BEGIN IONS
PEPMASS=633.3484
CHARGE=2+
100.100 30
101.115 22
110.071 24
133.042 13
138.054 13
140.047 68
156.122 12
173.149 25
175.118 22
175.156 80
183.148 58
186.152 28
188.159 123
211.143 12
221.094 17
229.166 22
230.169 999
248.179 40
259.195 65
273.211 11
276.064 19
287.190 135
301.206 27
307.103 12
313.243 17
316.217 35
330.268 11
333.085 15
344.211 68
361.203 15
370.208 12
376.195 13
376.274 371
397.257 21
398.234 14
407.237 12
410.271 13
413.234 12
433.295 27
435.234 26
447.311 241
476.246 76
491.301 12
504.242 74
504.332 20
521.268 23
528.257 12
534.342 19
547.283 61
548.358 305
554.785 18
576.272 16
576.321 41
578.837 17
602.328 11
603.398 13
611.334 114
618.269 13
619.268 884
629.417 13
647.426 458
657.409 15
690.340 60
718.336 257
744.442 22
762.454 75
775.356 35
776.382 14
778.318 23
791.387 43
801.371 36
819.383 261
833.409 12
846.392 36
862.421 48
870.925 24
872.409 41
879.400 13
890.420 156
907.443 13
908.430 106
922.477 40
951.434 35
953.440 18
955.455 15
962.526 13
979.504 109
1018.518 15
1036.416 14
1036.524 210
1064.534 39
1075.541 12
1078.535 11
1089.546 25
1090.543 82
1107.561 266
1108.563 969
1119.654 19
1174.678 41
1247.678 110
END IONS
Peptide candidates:
* (tmt)-GGC(cam)DVTAK(tmt) (prob. 99%)
Chemical formula: C47[13C]8H94N12[15N]2O17S | Precursor error: -2.3 ppm | Bonds covered: 7 of 7 | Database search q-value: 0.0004 | Measured neutral mass: 1264.682 Da | Order not shown by the fragments: none
Fragment assignments: y1 376.274, y2 447.311, y3 548.358, y4 647.426, y5 762.454, y6 922.477, y7 979.504, b1 287.190, b2 344.211, b3 504.242, b4 619.268, b5 718.336, b6 819.383, b7 890.420, y4-H2O 629.417, y5-H2O 744.442, b6-H2O 801.371, b7-H2O 872.409, a1 259.195, a2 316.217, a3 476.246, a5 690.340, a6 791.387, a7 862.421, internal C(cam)D 276.064, internal GC(cam)D 333.085, imm(C(cam)) 133.042, intact tag 230.169

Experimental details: Source species: Nematostella vectensis. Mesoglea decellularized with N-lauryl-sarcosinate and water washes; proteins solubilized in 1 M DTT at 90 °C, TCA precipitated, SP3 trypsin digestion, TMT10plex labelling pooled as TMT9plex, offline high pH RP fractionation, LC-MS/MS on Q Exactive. Digest: trypsin. The mass spectrometer was Q Exactive.